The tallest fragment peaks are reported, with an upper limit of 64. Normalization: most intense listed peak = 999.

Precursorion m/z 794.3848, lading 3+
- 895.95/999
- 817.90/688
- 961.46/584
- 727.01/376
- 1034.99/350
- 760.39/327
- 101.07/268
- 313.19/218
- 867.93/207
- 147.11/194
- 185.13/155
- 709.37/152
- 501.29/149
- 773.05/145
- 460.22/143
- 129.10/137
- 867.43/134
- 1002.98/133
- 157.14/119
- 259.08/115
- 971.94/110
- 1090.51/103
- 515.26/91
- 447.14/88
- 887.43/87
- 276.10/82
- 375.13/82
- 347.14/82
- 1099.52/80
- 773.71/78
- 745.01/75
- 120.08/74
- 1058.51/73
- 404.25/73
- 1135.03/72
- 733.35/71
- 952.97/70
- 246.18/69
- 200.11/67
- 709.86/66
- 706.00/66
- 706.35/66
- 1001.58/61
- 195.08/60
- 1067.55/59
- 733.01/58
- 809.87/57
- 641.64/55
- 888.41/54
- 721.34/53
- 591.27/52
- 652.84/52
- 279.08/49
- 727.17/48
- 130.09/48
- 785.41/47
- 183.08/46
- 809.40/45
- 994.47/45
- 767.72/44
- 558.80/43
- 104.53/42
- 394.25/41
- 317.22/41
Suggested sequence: IAQM[+15.9949]MGVDTNGMDERGAALSAVK, 99%
Modified residues: oxidation on M4
Mass error: +5.9 ppm
Protein: Alcohol dehydrogenase (DEACI_1273, A0A8S0X475)
Organism: Acididesulfobacillus acetoxydans
Measured neutral mass: 2380.133 Da
Order not fixed by the main ion series: I1-A2, G11-M12, E14-L19
Fragment matches:
101.07,immonium Q
129.10,y1-H2O
130.09,y1-NH3
147.11,y1
157.14,a2
185.13,b2
200.11,internal AQ
246.18,y2
276.10,internal QM[+15.9949]
279.08,internal M[+15.9949]M
313.19,b3
317.22,y3
347.14,internal AQM[+15.9949]
404.25,y4
460.22,b4
501.29,y10 2+
558.80,y11 2+
591.27,b5
652.84,y13 2+
709.86,y14 2+
733.01,y21 3+
760.39,y15 2+
773.05,p-CH4SO 3+
809.40,y16-NH3 2+
817.90,y16 2+
867.43,y17 2+
867.93,y17 2+ 13C
887.43,y18-NH3 2+
895.95,y18 2+
961.46,y19 2+
1001.58,y10
1034.99,y20 2+
1090.51,y21-NH3 2+

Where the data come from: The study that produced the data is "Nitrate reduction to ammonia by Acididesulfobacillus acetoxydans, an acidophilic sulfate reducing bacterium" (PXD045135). The sample derives from Acididesulfobacillus acetoxydans. Peptides were produced with trypsin as the protease. Run on Orbitrap Exploris 480, fragmented with HCD.